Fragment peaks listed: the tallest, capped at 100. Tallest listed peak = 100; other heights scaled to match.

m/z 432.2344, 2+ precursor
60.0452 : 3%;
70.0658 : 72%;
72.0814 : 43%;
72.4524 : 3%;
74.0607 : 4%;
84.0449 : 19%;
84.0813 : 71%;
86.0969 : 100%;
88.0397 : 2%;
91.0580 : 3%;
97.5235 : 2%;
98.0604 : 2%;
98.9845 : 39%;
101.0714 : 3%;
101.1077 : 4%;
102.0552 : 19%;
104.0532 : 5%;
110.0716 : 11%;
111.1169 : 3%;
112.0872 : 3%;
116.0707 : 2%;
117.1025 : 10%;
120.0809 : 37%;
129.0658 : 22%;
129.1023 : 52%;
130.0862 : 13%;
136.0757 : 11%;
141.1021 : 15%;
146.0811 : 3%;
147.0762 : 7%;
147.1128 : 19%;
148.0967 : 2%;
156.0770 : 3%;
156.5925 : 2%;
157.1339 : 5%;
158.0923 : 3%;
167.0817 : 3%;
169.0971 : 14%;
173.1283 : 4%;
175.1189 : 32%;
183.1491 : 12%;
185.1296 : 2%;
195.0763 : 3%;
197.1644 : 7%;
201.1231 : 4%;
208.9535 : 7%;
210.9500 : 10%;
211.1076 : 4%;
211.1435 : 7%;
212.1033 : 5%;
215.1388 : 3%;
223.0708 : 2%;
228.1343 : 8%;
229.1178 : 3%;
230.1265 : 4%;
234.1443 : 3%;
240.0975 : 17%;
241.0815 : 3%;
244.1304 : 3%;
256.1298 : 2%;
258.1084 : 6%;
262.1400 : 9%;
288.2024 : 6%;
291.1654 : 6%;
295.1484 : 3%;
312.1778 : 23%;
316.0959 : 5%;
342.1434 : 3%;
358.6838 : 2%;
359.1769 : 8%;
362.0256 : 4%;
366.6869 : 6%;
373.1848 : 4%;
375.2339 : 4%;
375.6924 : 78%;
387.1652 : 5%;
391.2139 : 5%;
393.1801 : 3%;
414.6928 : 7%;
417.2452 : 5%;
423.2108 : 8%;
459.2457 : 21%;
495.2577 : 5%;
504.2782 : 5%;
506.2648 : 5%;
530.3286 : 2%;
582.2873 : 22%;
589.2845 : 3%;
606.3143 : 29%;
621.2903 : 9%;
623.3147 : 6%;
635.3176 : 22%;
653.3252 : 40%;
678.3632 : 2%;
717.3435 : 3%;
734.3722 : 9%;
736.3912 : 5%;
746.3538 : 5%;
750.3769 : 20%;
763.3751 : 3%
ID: LPASGFGSK
Est. probability: 99%
PTMs: none | Cleavages seen: 7 of 8 | Stretches of unproven order: G5-F6
Fragment assignments: 60.0452 is Imm-S, 70.0658 is Imm-P, 84.0813 is Imm-K-NH3, 86.0969 is Imm-L/I, 101.1077 is Imm-K, 120.0809 is Imm-F, 129.1023 is y1-H2O+, 130.0862 is y1-NH3+, 147.1128 is y1+, 183.1491 is a2+, 211.1076 is y4-NH3++, 211.1435 is b2+, 234.1443 is y2+, 256.1298 is internal PAS, 291.1654 is y3+, 366.6869 is y8-H2O++, 375.6924 is y8++, 495.2577 is y5+, 582.2873 is y6+, 635.3176 is y7-H2O+, 653.3252 is y7+, 750.3769 is y8+
Probably co-isolated: VQMESIR/2 at m/z 431.73, with 175.1189 is y1+, 228.1343 is b2+, 288.2024 is y2+, 359.1769 is b3+, 375.2339 is y3+, 504.2782 is y4+, 763.3751 is y6+

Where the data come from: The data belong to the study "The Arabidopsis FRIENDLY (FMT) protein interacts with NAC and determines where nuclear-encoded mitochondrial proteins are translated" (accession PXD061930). The sample under study is from Arabidopsis thaliana. Conditions of this sample: material: seedlings; time: 8 days growth, 6 h biotin labelling; medium: liquid medium; extract: streptavidin-purified biotinylated proteins, on-bead trypsin digest. The digesting enzyme was trypsin. The instrument in this experiment was Q Exactive Plus.